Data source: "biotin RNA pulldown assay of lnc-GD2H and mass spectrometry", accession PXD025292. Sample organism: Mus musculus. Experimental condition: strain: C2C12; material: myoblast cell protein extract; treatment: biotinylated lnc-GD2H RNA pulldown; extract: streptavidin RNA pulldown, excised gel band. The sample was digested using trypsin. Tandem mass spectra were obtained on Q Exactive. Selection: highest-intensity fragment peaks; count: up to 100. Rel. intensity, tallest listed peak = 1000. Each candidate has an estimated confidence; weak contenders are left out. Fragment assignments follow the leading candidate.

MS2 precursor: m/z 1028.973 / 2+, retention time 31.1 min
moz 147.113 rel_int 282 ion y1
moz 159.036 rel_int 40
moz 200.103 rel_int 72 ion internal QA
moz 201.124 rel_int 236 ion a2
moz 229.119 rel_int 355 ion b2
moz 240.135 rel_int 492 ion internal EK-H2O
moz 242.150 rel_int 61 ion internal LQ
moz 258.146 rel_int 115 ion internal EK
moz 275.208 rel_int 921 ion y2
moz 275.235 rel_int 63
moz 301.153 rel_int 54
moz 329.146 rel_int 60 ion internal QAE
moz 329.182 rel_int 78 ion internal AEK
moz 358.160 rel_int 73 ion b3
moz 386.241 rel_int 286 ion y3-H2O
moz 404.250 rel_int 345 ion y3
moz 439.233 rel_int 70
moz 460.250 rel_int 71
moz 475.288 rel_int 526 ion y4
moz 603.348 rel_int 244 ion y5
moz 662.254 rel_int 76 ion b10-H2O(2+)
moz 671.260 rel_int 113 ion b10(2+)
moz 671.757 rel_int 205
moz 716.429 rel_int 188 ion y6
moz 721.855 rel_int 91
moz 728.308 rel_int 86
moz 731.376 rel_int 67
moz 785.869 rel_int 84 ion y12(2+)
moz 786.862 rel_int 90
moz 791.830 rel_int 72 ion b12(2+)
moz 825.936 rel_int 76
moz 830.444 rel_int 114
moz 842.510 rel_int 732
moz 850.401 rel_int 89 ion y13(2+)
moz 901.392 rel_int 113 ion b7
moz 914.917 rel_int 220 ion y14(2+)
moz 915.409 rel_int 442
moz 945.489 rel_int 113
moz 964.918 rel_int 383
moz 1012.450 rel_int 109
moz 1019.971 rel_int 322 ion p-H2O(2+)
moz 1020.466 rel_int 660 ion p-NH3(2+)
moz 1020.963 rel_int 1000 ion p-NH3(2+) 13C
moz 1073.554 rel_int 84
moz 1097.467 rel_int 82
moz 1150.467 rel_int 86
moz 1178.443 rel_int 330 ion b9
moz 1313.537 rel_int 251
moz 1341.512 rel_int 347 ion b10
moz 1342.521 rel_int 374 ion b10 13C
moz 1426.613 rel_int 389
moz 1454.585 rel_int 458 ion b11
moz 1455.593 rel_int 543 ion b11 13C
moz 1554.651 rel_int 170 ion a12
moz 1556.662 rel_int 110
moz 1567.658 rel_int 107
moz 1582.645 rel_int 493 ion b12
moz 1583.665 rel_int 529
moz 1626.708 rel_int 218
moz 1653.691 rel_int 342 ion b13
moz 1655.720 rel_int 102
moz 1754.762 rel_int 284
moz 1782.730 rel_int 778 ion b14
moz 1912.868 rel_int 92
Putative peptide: VEEEEERC(+45.99)QYLQAEKK
Confidence in the match: 0.99
Mods: methylthio (MMTS) blocking on C8
Share of listed intensity explained: 68%
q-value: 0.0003
Source protein: Myosin-9 (Myh9, Q8VDD5)
Residues: 924-939
Order not fixed by the main ion series: V1-E2, E5-R7, C8-Q9